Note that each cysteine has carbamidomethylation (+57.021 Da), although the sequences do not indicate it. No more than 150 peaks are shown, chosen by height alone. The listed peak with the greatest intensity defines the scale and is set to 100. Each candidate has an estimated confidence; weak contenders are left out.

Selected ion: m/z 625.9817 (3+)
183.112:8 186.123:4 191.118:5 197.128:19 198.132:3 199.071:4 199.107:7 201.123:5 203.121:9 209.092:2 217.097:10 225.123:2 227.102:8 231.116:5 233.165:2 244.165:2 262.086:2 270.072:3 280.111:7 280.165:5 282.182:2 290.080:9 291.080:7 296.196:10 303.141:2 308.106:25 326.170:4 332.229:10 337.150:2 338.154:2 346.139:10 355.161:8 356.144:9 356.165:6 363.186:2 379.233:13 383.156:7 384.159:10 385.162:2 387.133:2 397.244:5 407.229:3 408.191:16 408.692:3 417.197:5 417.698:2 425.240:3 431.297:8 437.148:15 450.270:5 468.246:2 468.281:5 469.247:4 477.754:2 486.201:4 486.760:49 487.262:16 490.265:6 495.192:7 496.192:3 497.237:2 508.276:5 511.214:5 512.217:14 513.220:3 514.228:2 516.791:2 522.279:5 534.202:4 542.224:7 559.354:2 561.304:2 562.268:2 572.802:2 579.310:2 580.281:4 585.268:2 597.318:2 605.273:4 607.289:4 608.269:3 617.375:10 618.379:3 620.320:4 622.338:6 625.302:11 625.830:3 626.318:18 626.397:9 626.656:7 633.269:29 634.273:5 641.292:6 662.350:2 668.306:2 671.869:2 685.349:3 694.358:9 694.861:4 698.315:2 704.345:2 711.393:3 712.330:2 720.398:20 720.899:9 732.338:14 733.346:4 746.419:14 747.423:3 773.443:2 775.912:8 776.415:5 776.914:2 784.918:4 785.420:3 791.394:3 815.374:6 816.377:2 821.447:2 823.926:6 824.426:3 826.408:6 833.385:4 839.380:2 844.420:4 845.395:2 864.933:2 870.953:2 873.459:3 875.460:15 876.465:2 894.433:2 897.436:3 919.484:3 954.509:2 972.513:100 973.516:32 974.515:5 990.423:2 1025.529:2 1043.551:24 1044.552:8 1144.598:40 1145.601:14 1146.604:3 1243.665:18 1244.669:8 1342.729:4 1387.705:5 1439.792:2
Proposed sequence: FCEPVVTAPEEWVGKK
Assignment confidence: 99%
Molecular formula: C86H130N20O25S
Bond coverage: 13 of 15
Protein match: Copper acquisition factor BIM1-like domain-containing protein (CTHT_0039950, G0S8Q3)
Position in protein: 108-123
Protein's organism: Chaetomium thermophilum
Fragment annotation: [(183.11, "internal VT-H2O"), (186.12, "internal GK"), (197.13, "internal PV"), (198.13, "internal PV 13C"), (199.11, "internal EP-CO"), (201.12, "internal VT"), (209.09, "internal EP-H2O"), (227.10, "internal EP"), (262.09, "internal CE-CO"), (280.11, "a(2)"), (290.08, "internal CE"), (296.20, "internal PVV"), (308.11, "b(2)"), (326.17, "internal EPV"), (332.23, "y(3)"), (356.14, "internal PEE"), (387.13, "internal CEP"), (397.24, "internal PVVT"), (425.24, "internal EPVV"), (431.30, "y(4)"), (437.15, "b(3)"), (468.28, "internal PVVTA"), (477.75, "y(8)-H2O^2"), (486.20, "internal CEPV"), (486.76, "y(8)^2"), (487.26, "y(8)^2 13C"), (522.28, "y(9)^2"), (534.20, "b(4)"), (542.22, "internal PEEW"), (572.80, "y(10)^2"), (605.27, "a(5)"), (617.38, "y(5)"), (618.38, "y(5) 13C"), (622.34, "y(11)^2"), (633.27, "b(5)"), (634.27, "b(5) 13C"), (641.29, "internal PEEWV"), (671.87, "y(12)^2"), (698.32, "internal PEEWVG"), (704.35, "a(6)"), (711.39, "y(13)-H2O^2"), (720.40, "y(13)^2"), (720.90, "y(13)^2 13C"), (732.34, "b(6)"), (733.35, "b(6) 13C"), (746.42, "y(6)"), (747.42, "y(6) 13C"), (775.91, "y(14)-H2O^2"), (776.42, "y(14)-H2O^2 13C"), (776.91, "y(14)-H2O^2 13C2"), (784.92, "y(14)^2"), (785.42, "y(14)^2 13C"), (815.37, "b(7)-H2O"), (816.38, "b(7)-H2O 13C"), (833.39, "b(7)"), (864.93, "y(15)^2"), (875.46, "y(7)"), (876.47, "y(7) 13C"), (954.51, "y(8)-H2O"), (972.51, "y(8)"), (973.52, "y(8) 13C"), (974.52, "y(8) 13C2"), (1043.55, "y(9)"), (1044.55, "y(9) 13C"), (1144.60, "y(10)"), (1145.60, "y(10) 13C"), (1146.60, "y(10) 13C2"), (1243.67, "y(11)"), (1244.67, "y(11) 13C"), (1342.73, "y(12)"), (1439.79, "y(13)")]
Probably mixed in: MVMKPEELKEWISEK/3 at m/z 626.32, with b(2) 231.12, y(3) 363.19, y(5) 662.35, y(6) 791.39, y(7) 919.48, y(11) 1387.71

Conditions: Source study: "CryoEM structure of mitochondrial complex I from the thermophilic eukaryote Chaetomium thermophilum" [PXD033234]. Species of origin: Thermochaetoides thermophila. The sample: material: purified mitochondrial complex I. Protein digestion was performed with trypsin. The instrument was Orbitrap Fusion Lumos, and the fragmentation method was HCD.